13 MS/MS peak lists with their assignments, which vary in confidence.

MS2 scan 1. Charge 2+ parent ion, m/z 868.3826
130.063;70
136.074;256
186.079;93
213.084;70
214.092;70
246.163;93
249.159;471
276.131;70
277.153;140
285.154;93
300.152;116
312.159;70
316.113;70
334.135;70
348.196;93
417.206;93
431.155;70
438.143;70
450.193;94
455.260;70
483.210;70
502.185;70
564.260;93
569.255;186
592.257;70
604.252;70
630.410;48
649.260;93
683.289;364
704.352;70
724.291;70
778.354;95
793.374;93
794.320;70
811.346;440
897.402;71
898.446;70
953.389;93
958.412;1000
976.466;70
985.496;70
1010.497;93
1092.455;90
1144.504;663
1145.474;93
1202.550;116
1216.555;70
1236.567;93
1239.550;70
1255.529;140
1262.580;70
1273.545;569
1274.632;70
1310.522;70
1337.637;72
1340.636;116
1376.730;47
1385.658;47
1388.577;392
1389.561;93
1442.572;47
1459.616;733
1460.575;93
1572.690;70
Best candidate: YLADEWFQNC(cam)YAR
How sure: 99%
Interpreted peaks: Y immonium 136.074, a2 249.159, b2 277.153, ADE internal 316.113, b3 348.196, DEW internal 431.155, NC(cam)Y internal 438.143, y4 569.255, b5 592.257, y5 683.289, b6 778.354, y6-NH3 794.320, y6 811.346, y7 958.412, y8 1144.504, y9-H2O 1255.529, y9 1273.545, b10-NH3 1310.522, y10 1388.577, y11-NH3 1442.572, y11 1459.616, y12 1572.690

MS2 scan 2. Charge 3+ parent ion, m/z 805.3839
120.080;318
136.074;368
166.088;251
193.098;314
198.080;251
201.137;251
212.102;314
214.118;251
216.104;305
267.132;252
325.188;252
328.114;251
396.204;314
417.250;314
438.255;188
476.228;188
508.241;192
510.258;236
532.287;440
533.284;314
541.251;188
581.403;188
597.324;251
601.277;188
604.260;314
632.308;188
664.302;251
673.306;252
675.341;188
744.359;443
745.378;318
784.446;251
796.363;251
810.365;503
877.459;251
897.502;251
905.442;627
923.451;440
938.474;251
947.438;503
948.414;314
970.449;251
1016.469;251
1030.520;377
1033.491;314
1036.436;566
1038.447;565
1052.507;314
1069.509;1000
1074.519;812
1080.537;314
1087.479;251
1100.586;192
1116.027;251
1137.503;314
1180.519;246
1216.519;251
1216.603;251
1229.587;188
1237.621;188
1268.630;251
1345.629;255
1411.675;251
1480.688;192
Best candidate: GYANKDFSSVFQFLREEETF
How sure: 90%
Source protein: 3-hydroxyisobutyrate dehydrogenase, mitochondrial (HIBADH, A0A0B8S072)
Interpreted peaks: F immonium 120.080, Y immonium 136.074, y1 166.088, a2 193.098, y2 267.132, b12-NH3++ 664.302, b7 796.363, y6 810.365, y7-H2O 905.442, y7 923.451, y8-H2O 1052.507, b10 1069.509, b18++ 1074.519, b19-H2O++ 1116.027, y10 1345.629

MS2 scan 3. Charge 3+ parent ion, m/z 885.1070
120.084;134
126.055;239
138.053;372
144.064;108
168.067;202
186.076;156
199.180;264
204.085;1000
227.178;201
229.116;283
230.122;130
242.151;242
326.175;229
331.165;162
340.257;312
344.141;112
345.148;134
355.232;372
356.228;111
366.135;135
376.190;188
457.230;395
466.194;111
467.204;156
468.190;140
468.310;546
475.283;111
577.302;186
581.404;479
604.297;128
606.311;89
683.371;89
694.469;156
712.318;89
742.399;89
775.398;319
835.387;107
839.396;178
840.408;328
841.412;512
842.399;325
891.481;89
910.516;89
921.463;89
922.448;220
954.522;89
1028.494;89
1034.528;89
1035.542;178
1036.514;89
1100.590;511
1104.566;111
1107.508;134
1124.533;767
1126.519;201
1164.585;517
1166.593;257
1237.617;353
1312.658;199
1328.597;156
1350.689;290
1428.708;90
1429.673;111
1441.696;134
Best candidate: DLDIFDRVGHSTAHDEIIPM(ox)SIR
How sure: 60%
Interpreted peaks: b2 229.116, b3 344.141, b4 457.230, b5 604.297, b15++ 840.408, b11-H2O 1237.617

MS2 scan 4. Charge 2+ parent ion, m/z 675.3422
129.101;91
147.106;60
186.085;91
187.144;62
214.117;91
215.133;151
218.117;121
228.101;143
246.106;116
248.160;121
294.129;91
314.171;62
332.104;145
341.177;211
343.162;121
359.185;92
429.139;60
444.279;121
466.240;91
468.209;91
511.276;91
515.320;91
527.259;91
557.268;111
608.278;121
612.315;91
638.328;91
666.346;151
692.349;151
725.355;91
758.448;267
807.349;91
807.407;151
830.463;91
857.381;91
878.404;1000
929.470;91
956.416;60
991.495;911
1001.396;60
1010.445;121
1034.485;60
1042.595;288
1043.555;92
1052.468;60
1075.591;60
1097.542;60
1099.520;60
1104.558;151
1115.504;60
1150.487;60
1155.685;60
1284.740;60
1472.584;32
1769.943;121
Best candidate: SGTLLADSEDITK
How sure: 90%
Interpreted peaks: y1-H2O 129.101, a3 218.117, b3-H2O 228.101, b3 246.106, y2 248.160, DSE internal 332.104, b4-H2O 341.177, b4 359.185, p-H2O++ 666.346, y6 692.349, y8 878.404, y9 991.495, y10 1104.558

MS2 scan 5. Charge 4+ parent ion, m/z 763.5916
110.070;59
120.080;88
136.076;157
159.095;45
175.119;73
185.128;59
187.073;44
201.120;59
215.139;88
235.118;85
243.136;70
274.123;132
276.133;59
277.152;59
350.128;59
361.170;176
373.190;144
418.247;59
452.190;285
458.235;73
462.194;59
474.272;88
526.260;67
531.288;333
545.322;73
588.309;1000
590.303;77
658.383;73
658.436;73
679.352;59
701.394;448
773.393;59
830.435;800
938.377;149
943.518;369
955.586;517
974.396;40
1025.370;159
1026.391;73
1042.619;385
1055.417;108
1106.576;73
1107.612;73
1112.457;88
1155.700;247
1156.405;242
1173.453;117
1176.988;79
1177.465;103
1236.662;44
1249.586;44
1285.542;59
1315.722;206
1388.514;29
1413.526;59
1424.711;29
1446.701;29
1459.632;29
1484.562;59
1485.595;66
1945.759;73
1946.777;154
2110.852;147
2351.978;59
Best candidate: GQEHPMDDDMKEAFQDAYLELGGLGER
How sure: 99%
Source protein: Sodium/potassium-transporting ATPase subunit alpha (ATP1A4, A0A344X2S4)
Interpreted peaks: H immonium 110.070, F immonium 120.080, Y immonium 136.076, y1 175.119, DA internal 187.073, LE-CO internal 215.139, HP internal 235.118, LE internal 243.136, FQ internal 276.133, YL internal 277.152, b4 452.190, AFQD internal 462.194, y4 474.272, y5 531.288, y6 588.309, y7 701.394, y8 830.435, y9 943.518, b9 1025.370, y10 1106.576, b10 1156.405, b12 1413.526, b13 1484.562, b17 1945.759, b17 isotope 1946.777

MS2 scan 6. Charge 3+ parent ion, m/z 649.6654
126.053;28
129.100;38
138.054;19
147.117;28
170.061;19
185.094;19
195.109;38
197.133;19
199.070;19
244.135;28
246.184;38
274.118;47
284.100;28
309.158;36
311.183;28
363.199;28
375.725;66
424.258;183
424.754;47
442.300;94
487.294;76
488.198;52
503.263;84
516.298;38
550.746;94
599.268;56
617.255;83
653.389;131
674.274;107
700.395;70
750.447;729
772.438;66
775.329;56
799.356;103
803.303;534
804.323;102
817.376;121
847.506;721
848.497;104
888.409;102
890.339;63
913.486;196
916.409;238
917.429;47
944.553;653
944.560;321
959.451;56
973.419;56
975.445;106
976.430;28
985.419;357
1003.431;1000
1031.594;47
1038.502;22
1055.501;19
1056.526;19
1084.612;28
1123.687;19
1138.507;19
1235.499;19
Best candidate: ADSREDEISPPPPNPVVK
How sure: 99%
Interpreted peaks: SP internal 185.094, y2 246.184, PPN internal 309.158, y7++ 375.725, y8++ 424.258, y4 442.300, PPPPN internal 503.263, y10++ 516.298, b10++ 550.746, b11++ 599.268, y6 653.389, b6 674.274, y7 750.447, b7 803.303, y8 847.506, a8 888.409, b8 916.409, y9 944.560, b9-H2O 985.419, b9 1003.431, y10 1031.594

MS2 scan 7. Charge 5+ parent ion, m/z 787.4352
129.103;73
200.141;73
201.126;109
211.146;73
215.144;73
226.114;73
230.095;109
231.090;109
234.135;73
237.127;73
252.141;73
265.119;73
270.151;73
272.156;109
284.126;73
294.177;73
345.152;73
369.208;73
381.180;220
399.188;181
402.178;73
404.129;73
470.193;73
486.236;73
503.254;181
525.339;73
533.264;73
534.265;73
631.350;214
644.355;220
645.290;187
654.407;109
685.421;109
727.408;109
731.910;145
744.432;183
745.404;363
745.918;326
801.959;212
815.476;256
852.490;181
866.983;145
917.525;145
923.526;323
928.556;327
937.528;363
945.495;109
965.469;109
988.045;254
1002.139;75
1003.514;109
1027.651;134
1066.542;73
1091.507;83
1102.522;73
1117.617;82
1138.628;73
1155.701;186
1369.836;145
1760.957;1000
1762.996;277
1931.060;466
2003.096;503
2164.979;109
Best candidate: EVVPRPRPGVTEATITGLEPATEYTIQVIALKNNQK
How sure: 90%
Interpreted peaks: y1-H2O 129.103, a2 201.126, YT internal 265.119, EPAT internal 399.188, y4-NH3 486.236, y4 503.254, y5 631.350, y17+++ 644.355, y12++ 685.421, y6-NH3 727.408, y6 744.432, b14++ 745.404, b15++ 801.959, y7 815.476, b16++ 852.490, y16++ 917.525, y8 928.556, b18++ 937.528, y10 1155.701, y12 1369.836, b17 1760.957, y15 1762.996, y17 1931.060, b19 2003.096

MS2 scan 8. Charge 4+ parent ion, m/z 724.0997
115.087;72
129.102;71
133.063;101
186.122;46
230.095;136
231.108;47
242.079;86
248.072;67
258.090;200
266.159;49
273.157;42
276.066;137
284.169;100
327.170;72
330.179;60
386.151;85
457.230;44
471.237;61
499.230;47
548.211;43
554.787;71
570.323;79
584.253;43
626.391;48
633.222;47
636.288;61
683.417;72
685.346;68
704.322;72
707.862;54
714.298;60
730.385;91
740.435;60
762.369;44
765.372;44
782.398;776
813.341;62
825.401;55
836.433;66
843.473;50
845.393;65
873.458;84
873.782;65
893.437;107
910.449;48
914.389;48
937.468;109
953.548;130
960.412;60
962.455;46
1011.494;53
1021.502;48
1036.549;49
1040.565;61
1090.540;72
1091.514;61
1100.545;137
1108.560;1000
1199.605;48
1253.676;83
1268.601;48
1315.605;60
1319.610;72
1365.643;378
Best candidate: DC(cam)GSGVGVIKEVNVNPC(cam)PTQPC(cam)QLHK
How sure: 99%
Interpreted peaks: y1-H2O 129.102, PC(cam)-CO internal 230.095, a2 248.072, PC(cam) internal 258.090, b2 276.066, y2 284.169, PTQ internal 327.170, QPC(cam) internal 386.151, y9++ 554.787, PC(cam)PTQ internal 584.253, b7 633.222, y5 685.346, b14++ 707.862, b8-H2O 714.298, y6-NH3 765.372, y6 782.398, b9 845.393, y24+++ 873.458, y7-NH3 893.437, y7 910.449, y8 1011.494, y9-H2O 1090.540, y9-NH3 1091.514, y9 1108.560, y10 1268.601, b13 1315.605, y11 1365.643

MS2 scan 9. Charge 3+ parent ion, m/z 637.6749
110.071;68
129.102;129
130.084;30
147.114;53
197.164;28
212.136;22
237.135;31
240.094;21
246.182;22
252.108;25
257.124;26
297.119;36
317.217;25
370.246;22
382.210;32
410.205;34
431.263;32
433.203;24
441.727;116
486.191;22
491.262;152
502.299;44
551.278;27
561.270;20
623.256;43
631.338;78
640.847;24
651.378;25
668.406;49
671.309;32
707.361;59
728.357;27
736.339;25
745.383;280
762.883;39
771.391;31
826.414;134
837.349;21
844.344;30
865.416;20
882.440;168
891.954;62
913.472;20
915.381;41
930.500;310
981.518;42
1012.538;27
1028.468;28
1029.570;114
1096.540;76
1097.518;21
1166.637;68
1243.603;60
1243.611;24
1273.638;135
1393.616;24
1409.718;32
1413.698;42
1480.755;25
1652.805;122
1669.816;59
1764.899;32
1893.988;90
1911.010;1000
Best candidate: KIQQGLFDVHNEANGIK
How sure: 99%
Source protein: RAB2B, member RAS onco family (RAB2B, A0A8D0RT92)
Interpreted peaks: H immonium 110.071, y1-H2O 129.102, y1-NH3 130.084, y1 147.114, VH internal 237.135, HN internal 252.108, QQ internal 257.124, y3 317.217, b3 370.246, y4 431.263, y8-NH3++ 433.203, y8++ 441.727, y9++ 491.262, y5 502.299, y6 631.338, b11++ 640.847, b6-NH3 651.378, b6 668.406, y13++ 707.361, y7-NH3 728.357, y7 745.383, y14-NH3++ 762.883, y14++ 771.391, b15++ 826.414, y8-NH3 865.416, y8 882.440, y16++ 891.954, b8-NH3 913.472, b8 930.500, y9 981.518, b9-NH3 1012.538, b9 1029.570, y10 1096.540, b10 1166.637, y11 1243.603, b12 1409.718, y13 1413.698, b13 1480.755, y15-NH3 1652.805, y15 1669.816, b16 1764.899, p 1911.010

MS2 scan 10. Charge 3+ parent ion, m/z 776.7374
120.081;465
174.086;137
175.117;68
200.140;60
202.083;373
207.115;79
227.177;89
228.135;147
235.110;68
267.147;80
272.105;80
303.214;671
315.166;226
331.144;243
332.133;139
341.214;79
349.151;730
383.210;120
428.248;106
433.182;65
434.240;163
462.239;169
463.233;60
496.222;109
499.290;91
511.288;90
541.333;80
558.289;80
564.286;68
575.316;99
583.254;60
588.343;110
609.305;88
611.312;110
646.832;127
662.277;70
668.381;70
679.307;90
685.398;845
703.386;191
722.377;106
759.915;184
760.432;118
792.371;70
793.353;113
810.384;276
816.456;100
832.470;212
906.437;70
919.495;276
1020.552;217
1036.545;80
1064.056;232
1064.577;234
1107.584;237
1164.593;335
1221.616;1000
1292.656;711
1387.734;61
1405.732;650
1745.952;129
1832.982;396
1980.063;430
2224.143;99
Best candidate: NSFFSNIILAGGSTSFPGLDKR
How sure: 99%
Interpreted peaks: F immonium 120.081, a2 174.086, y1 175.117, NI-CO internal 200.140, b2 202.083, II internal 227.177, NI internal 228.135, y2 303.214, SNI internal 315.166, b3-H2O 331.144, b3 349.151, SNII internal 428.248, b4 496.222, PGLDK internal 511.288, b5 583.254, y5 588.343, y12++ 611.312, y13++ 646.832, y6-NH3 668.381, y6 685.398, y14++ 703.386, y15++ 759.915, b7-H2O 792.371, b7-NH3 793.353, b7 810.384, y16++ 816.456, y7 832.470, b8-NH3 906.437, y8 919.495, y9 1020.552, b9 1036.545, y20++ 1064.056, b10 1107.584, b11 1164.593, b12 1221.616, y13 1292.656, y14-H2O 1387.734, y14 1405.732, y17 1745.952, y18 1832.982, y19 1980.063

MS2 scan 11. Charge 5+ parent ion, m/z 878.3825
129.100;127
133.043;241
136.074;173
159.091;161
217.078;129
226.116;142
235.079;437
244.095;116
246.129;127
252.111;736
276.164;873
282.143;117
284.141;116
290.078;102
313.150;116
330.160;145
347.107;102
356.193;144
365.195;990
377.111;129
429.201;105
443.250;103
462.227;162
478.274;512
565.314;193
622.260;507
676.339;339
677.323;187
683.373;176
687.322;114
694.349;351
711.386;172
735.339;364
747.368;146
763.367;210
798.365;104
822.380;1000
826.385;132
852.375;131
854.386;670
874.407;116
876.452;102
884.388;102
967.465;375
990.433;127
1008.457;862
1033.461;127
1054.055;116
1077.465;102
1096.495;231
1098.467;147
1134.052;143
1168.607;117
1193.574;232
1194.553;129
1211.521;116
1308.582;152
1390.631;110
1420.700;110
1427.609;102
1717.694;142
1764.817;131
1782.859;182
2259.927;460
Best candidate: NHIISEC(cam)LEDESNKLWC(cam)PTTENM(ox)DM(ox)DGKWSLC(cam)ADTR
How sure: 99%
Source protein: Epididymal sperm-binding protein 1 (ELSPBP1, Q7YR83)
Interpreted peaks: C(cam) immonium 133.043, W immonium 159.091, b2-NH3 235.079, EN internal 244.095, b2 252.111, y2 276.164, EC(cam) internal 290.078, b3 365.195, SEC(cam) internal 377.111, IISE internal 443.250, y4 462.227, b4 478.274, b5 565.314, y5 622.260, b6-H2O 676.339, b6-NH3 677.323, b6 694.349, y6 735.339, y7 822.380, b14-H2O++ 826.385, b7 854.386, b8 967.465, y8-H2O 990.433, y8 1008.457, b9 1096.495, y10 1193.574, b10 1211.521, y11 1308.582, b12 1427.609, y14 1717.694, b15-H2O 1764.817, b15 1782.859, y19 2259.927

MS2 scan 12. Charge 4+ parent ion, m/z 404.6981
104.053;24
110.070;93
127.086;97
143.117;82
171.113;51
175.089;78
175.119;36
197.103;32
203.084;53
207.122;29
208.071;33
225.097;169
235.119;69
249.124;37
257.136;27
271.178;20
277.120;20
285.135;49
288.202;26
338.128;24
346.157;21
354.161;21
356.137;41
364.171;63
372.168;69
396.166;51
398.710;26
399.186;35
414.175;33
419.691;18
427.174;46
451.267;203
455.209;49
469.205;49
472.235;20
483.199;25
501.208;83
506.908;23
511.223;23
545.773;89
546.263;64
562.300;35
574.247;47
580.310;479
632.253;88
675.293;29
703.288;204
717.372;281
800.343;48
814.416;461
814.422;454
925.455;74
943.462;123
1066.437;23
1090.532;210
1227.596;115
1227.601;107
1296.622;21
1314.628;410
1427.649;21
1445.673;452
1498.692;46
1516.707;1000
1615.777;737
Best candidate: VAMSHFEPHEYIR
How sure: 99%
Interpreted peaks: M immonium 104.053, H immonium 110.070, a2 143.117, b2 171.113, AM-CO internal 175.089, y1 175.119, SH-CO internal 197.103, AM internal 203.084, PH-CO internal 207.122, SH internal 225.097, PH internal 235.119, FE-CO internal 249.124, y2-NH3 271.178, FE internal 277.120, HF internal 285.135, y2 288.202, MSH-H2O internal 338.128, b9+++ 346.157, MSH internal 356.137, SHF internal 372.168, HFE-H2O internal 396.166, y6-H2O++ 398.710, HFE internal 414.175, AMSH internal 427.174, y3 451.267, y7++ 472.235, SHFE internal 501.208, y8++ 545.773, y4-H2O 562.300, b10-H2O++ 574.247, y4 580.310, y5 717.372, y6 814.422, y7-H2O 925.455, y7 943.462, y8 1090.532, y9 1227.596, y10-H2O 1296.622, y10 1314.628, y11-H2O 1427.649, y11 1445.673, y12-H2O 1498.692, y12 1516.707, p 1615.777

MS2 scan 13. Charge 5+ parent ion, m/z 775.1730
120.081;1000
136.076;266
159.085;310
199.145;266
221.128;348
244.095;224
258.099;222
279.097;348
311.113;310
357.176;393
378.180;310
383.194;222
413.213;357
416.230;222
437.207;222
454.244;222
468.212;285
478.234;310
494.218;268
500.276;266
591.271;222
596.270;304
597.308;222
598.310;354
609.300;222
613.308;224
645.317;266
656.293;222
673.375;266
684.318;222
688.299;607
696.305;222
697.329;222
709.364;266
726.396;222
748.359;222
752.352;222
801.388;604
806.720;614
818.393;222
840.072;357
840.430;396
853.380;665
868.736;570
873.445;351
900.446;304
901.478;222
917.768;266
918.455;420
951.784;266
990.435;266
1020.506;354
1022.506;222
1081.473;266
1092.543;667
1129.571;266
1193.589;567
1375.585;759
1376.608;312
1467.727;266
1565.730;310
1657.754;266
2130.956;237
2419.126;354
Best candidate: AGLQNELFFTFSVSSLDTEKGPKPC(cam)AGHSC(cam)ESSKR
How sure: 90%
Source protein: Zona pellucida-binding protein 1 (ZPBP, Q29108)
Interpreted peaks: F immonium 120.081, NEL internal 357.176, GLQN internal 413.213, b6-NH3 596.270, y12++ 688.299, b7-NH3 709.364, y13++ 752.352, y22+++ 806.720, y7 853.380, y24+++ 868.736, b8 873.445, y25+++ 917.768, y8 990.435, b9 1020.506, y12 1375.585, y15 1657.754, y19 2130.956

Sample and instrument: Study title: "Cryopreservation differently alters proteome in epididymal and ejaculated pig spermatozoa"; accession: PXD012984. Sample: Sus scrofa domesticus. The sample: material: spermatozoa. The enzyme used for digestion was trypsin. MS used: TripleTOF 5600.